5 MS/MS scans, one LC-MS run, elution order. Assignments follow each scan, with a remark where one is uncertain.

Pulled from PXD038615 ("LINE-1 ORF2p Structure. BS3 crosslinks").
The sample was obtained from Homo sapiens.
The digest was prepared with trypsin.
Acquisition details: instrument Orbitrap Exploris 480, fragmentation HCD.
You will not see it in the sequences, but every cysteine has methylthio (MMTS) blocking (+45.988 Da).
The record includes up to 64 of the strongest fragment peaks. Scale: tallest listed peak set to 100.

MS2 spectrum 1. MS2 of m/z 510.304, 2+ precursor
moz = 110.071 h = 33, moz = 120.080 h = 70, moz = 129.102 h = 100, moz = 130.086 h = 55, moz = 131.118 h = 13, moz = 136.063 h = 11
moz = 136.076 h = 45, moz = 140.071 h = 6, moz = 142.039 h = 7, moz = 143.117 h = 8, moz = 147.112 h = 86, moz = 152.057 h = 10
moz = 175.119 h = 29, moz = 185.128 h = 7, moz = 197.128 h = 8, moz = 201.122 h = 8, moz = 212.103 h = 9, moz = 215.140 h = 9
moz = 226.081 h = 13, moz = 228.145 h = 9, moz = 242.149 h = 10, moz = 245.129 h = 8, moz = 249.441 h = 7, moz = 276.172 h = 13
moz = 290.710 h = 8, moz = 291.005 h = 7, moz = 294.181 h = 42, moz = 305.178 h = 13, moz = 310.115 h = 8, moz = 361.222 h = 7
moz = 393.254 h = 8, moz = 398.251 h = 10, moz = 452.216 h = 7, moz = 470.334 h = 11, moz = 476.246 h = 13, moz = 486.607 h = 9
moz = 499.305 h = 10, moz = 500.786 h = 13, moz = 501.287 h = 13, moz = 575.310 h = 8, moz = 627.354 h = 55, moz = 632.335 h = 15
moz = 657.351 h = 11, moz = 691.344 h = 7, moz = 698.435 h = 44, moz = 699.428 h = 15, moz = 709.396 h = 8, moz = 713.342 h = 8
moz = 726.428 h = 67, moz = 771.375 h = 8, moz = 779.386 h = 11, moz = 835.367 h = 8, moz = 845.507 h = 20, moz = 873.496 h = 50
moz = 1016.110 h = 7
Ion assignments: y1 +K = 147.112, y2 +F = 294.181, y3 +V = 393.254, b3 +RLQ = 398.251, b4 +T = 499.305, b5 +Q = 627.354, b6 +V = 726.428, b7 +F = 873.496, y1-H2O = 129.102, y1-NH3 = 130.086, y2-H2O = 276.172, b5-H2O²⁺ = 305.178, b6-NH3 = 709.396, a6 = 698.435, internal LQ = 242.149, F immonium = 120.080
Candidate: RLQTQVFK (fairly confident)
Elemental formula: C46H78N14O12 | Monoisotopic mass: 1018.5924 Da

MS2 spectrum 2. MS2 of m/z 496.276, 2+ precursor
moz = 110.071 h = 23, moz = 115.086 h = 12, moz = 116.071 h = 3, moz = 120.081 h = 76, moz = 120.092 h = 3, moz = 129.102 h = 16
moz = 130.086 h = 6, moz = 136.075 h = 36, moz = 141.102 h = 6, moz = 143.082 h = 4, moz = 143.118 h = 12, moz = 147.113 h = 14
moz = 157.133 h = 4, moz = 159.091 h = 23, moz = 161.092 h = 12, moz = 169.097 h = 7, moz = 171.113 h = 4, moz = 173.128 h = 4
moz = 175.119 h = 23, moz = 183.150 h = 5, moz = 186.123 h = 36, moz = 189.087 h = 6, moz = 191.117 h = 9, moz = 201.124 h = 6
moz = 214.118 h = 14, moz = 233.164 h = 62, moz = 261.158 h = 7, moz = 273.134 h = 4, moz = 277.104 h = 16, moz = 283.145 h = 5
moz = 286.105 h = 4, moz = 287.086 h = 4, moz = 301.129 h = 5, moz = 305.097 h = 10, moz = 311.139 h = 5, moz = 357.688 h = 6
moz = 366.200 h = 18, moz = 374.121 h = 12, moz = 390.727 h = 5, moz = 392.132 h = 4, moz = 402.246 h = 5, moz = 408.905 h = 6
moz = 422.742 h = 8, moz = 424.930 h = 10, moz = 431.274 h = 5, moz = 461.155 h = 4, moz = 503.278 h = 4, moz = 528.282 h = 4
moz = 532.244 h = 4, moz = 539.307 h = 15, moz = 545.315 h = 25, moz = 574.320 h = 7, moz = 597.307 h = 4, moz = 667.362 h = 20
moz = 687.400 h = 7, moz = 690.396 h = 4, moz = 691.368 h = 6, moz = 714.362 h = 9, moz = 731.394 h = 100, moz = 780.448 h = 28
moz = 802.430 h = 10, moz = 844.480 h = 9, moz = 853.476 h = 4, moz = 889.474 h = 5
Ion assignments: y1 +R = 175.119, y3 +QK = 431.274, y4 +N = 545.315, y5 +W = 731.394, y5²⁺ = 366.200, y6 +I = 844.480, y6²⁺ = 422.742, b2 +FI = 261.158, y5-NH3 = 714.362, y5-NH3²⁺ = 357.688, a2 = 233.164, internal WN-CO = 273.134, internal WN = 301.129, F immonium = 120.081, W immonium = 159.091
Candidate: FIWNQKR (leaning)

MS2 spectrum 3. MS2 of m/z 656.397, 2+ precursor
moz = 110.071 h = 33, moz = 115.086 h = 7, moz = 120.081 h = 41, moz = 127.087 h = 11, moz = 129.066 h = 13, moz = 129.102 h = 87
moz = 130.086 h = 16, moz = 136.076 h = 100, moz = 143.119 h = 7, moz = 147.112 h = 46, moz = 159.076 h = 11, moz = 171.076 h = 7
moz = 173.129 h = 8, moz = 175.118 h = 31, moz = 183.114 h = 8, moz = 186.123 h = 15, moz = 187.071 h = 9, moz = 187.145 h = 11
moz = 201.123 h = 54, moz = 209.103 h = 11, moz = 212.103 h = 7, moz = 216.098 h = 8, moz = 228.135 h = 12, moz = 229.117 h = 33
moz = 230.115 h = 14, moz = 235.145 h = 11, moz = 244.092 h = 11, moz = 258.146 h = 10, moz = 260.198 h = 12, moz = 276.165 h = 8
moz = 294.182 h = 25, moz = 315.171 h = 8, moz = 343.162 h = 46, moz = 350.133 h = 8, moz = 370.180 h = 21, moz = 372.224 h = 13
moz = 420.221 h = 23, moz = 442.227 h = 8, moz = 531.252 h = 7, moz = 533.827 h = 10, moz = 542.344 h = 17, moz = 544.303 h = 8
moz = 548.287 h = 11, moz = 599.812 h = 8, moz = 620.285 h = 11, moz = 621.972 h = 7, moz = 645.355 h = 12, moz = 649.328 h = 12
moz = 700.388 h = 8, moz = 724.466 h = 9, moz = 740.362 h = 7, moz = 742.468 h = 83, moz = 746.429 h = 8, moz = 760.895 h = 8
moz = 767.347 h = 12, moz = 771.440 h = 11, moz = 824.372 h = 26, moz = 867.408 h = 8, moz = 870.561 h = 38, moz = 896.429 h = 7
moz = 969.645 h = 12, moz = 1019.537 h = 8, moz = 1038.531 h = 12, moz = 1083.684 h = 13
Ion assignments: none
Candidate: unknown

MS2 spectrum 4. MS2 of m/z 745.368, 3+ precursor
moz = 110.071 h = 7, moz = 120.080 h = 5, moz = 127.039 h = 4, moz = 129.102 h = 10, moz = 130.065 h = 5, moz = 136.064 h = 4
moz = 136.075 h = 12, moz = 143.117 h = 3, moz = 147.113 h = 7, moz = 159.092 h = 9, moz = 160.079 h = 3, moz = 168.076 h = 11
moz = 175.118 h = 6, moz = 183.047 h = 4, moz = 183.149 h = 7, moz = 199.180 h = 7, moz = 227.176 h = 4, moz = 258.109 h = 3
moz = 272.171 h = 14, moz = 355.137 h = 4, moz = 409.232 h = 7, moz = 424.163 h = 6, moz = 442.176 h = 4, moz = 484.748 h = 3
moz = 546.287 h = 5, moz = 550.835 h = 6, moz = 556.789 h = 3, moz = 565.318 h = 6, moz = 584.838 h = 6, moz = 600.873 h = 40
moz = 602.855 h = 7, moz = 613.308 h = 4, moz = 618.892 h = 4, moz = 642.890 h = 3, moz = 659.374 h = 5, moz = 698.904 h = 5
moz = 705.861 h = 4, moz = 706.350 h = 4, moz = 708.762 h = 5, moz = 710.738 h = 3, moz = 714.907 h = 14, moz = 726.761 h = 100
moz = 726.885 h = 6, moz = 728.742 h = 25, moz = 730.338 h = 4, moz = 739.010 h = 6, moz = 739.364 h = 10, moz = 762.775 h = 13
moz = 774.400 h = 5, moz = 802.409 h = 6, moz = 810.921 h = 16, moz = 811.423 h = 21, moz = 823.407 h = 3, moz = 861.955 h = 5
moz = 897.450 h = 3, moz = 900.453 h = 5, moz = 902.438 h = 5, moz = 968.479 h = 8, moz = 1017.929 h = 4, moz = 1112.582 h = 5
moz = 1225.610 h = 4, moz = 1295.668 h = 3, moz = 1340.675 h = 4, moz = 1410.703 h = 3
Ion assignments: none
Candidate: none found

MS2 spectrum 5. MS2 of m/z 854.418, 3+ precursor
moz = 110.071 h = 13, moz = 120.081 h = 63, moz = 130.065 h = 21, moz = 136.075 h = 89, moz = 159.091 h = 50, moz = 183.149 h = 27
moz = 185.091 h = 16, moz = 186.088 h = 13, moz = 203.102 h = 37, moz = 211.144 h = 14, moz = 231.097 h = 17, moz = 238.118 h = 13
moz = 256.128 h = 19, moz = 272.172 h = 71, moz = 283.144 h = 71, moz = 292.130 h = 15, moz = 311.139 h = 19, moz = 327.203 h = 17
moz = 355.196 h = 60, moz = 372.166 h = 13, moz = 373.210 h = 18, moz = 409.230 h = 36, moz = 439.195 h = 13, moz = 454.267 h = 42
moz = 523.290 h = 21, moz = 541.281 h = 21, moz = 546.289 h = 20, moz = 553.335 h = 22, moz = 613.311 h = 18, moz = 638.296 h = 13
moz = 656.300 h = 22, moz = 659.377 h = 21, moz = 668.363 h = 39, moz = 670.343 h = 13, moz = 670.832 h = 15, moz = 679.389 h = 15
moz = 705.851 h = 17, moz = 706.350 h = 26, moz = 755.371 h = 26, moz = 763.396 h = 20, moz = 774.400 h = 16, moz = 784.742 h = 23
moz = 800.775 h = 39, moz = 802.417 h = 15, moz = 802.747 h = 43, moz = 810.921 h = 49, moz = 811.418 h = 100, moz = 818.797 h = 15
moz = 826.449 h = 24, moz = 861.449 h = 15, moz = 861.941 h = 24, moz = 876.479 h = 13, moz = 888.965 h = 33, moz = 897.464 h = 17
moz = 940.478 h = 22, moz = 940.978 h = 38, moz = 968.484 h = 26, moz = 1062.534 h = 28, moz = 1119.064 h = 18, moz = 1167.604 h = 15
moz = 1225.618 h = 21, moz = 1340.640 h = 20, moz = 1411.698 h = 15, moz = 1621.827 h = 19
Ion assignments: none
Candidate: unidentified